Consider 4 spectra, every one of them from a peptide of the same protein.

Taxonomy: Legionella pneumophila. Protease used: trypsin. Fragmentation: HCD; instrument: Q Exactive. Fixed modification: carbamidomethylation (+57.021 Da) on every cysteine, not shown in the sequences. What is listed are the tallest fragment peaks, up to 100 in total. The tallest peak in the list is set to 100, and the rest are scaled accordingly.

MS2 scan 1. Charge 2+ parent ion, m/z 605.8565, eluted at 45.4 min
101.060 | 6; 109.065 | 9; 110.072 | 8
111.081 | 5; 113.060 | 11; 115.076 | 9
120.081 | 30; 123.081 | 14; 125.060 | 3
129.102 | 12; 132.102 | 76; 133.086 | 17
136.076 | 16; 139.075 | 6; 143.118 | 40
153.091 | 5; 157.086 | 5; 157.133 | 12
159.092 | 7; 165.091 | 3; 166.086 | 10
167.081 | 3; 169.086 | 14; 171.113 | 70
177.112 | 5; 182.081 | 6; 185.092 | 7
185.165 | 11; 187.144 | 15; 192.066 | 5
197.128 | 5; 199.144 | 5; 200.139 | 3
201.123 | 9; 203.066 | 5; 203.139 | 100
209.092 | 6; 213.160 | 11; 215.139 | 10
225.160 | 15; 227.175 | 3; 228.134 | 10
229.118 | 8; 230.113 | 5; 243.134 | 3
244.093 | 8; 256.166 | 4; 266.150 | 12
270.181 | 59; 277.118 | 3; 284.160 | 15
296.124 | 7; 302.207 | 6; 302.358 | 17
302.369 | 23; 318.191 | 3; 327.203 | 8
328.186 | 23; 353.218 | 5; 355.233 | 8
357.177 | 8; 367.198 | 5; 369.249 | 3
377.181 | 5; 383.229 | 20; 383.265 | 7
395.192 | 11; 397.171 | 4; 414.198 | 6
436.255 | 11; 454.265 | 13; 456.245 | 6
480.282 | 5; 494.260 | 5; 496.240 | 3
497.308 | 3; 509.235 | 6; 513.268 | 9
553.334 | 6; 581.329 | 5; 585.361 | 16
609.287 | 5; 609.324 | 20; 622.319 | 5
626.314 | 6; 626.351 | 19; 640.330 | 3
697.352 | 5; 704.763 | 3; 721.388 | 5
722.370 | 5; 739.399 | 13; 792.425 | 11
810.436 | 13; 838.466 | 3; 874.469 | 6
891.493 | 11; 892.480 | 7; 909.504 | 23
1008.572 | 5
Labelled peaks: 203.139 y2 | 132.102 y1 | 171.113 b2 | 270.181 b3 | 143.118 a2 | 909.504 b9 | 383.229 internal PSVV | 609.324 b6-NH3 | 626.351 b6 | 585.361 y6 | 284.160 internal PSV | 810.436 b8 | 454.265 internal PSVVA | 266.150 internal PSV-H2O | 891.493 b9-H2O | 792.425 b8-H2O | 185.165 internal IV-CO | 213.160 internal IV | 228.134 internal LN | 327.203 internal VLN | 244.093 internal NE | 357.177 internal LNE | 892.480 b9-NH3 | 185.092 internal PS | 383.265 b4 | 456.245 internal VLNE | 302.207 y3 | 480.282 b5-NH3 | 1008.572 b10 | 199.144 internal VV | 167.081 internal PS-H2O | 200.139 internal LN-CO | 497.308 b5
Sequences that fit:
- GIVLNEPSVVAL (confidence 0.99)

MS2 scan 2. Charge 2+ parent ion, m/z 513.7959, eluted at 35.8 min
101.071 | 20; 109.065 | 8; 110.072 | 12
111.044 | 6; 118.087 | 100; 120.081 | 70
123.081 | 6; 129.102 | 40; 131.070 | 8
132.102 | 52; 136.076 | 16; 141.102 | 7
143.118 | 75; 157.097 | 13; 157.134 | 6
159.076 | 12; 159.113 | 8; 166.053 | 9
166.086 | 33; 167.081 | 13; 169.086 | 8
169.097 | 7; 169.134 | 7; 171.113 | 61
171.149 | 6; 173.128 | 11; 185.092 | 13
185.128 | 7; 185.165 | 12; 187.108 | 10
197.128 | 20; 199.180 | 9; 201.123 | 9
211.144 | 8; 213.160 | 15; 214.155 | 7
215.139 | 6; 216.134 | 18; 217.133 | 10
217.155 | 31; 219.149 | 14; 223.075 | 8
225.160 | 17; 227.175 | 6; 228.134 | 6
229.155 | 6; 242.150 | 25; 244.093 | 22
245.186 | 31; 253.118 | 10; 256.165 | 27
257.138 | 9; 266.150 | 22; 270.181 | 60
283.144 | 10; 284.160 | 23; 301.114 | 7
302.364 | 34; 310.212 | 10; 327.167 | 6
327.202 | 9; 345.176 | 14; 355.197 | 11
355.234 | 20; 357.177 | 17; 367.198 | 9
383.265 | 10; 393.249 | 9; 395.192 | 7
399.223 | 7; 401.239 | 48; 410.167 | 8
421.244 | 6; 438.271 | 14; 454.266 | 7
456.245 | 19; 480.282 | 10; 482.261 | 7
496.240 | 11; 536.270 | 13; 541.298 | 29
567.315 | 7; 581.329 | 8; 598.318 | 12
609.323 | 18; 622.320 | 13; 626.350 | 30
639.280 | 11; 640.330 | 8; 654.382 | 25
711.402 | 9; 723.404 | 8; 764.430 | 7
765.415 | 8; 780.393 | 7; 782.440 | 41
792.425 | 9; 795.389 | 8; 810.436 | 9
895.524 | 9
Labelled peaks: 118.087 y1 | 143.118 a2 | 171.113 b2 | 270.181 b3 | 401.239 y4 | 782.440 a8 | 217.155 y2 | 626.350 b6 | 284.160 internal PSV | 266.150 internal PSV-H2O | 456.245 internal VLNE | 609.323 b6-NH3 | 357.177 internal LNE | 383.265 b4 | 480.282 b5-NH3 | 792.425 b8-H2O | 810.436 b8 | 327.202 internal VLN | 723.404 b7
Sequences that fit:
- GIVLNEPSVV (confidence 0.99)

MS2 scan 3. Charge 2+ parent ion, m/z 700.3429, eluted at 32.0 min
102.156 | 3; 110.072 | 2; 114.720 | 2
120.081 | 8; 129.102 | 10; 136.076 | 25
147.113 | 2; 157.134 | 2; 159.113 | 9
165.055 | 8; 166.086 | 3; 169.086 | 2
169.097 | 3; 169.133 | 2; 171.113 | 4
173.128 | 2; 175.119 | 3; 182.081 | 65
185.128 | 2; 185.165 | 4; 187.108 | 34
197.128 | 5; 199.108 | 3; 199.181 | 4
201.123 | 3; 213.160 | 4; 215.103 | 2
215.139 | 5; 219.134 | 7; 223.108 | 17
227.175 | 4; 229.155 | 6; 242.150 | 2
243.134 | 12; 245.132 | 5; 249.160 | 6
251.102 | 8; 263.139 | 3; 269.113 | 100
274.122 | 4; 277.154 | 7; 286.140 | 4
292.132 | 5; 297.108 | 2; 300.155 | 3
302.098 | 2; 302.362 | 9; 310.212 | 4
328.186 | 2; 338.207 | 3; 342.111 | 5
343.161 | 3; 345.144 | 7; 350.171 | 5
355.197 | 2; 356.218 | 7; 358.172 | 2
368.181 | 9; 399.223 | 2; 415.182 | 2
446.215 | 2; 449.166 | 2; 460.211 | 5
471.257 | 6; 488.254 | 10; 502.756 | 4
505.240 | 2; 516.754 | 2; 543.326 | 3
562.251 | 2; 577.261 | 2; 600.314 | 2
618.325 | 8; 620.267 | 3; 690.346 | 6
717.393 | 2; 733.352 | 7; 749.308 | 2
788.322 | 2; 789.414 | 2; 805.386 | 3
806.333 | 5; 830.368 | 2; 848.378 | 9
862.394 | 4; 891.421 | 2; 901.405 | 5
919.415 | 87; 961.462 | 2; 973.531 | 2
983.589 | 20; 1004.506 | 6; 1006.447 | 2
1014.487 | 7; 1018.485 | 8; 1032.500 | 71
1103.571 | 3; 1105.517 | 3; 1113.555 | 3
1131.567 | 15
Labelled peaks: 269.113 y2 | 919.415 b9 | 1032.500 b10 | 182.081 y1 | 187.108 internal VS | 136.076 imm Y | 1131.567 b11 | 159.113 internal VS-CO | 848.378 b8 | 368.181 y3 | 618.325 b6 | 251.102 y2-H2O | 120.081 imm F | 1014.487 b10-H2O | 733.352 b7 | 471.257 b5 | 1004.506 a10 | 460.211 b9 2+ | 901.405 b9-H2O | 350.171 y3-H2O | 185.165 internal IV-CO | 171.113 b2 | 213.160 internal IV | 1113.555 b11-H2O | 300.155 internal DAI | 343.161 b4 | 1103.571 a11 | 169.097 internal VS-H2O | 302.098 internal DDA | 449.166 internal FDDA | 358.172 b7-H2O 2+ | 157.134 internal AI-CO | 891.421 a9 | 415.182 internal DDAI | 399.223 internal DAIV | 600.314 b6-H2O | 516.754 b10 2+ | 830.368 b8-H2O | 185.128 internal AI
Sequences that fit:
- IGGDKFDDAIVSY (confidence 0.99)

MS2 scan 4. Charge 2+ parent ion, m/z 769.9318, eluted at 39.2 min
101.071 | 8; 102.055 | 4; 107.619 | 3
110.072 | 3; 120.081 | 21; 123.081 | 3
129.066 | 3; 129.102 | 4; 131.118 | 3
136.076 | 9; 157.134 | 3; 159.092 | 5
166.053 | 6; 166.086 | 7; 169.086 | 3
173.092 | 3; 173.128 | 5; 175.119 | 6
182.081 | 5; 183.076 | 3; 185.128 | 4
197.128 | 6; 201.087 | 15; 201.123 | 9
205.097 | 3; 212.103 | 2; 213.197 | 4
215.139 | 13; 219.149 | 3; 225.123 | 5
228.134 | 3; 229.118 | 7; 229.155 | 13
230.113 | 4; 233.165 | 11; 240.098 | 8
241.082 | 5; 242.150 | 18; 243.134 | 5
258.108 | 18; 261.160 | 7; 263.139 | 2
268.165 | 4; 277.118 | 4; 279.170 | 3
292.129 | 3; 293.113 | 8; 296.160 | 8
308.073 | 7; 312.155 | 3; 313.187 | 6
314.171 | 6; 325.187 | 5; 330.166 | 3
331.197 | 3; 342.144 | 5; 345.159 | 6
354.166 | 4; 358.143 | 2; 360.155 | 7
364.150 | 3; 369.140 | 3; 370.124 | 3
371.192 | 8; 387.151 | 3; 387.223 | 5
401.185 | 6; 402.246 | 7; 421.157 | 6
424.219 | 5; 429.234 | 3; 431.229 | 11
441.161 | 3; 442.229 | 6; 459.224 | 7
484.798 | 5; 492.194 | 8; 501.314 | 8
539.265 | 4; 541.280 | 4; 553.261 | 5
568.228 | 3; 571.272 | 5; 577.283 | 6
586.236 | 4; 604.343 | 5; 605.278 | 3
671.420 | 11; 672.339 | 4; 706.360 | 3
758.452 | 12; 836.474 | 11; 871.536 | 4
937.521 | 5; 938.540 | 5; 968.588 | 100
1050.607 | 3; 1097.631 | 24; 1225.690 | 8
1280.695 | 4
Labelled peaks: 968.588 y10 | 1097.631 y11 | 201.087 b2 | 758.452 y8 | 671.420 y7 | 371.192 internal LQE | 296.160 b3-H2O | 501.314 y5 | 1225.690 y12 | 101.071 imm Q | 402.246 y4 | 175.119 y1 | 314.171 b3 | 313.187 internal ALQ | 442.229 b4 | 484.798 y10 2+ | 424.219 b4-H2O | 571.272 b5 | 553.261 b5-H2O | 604.343 y12-H2O 2+ | 102.055 a1 | 871.536 y9 | 173.092 a2 | 183.076 b2-H2O | 228.134 internal VGA
Sequences that fit:
- EALQEPLSGIVGAVR (confidence 0.99)

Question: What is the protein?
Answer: Cell shape-determining protein MreB (mreB_1, A0A0C9N220).

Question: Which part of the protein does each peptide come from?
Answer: GIVLNEPSVV (30-39), GIVLNEPSVVAL (30-41), IGGDKFDDAIVSY (187-199), EALQEPLSGIVGAVR (256-270).

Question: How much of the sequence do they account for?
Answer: Residues covered: 40; residues in the protein: 345; coverage: 12%.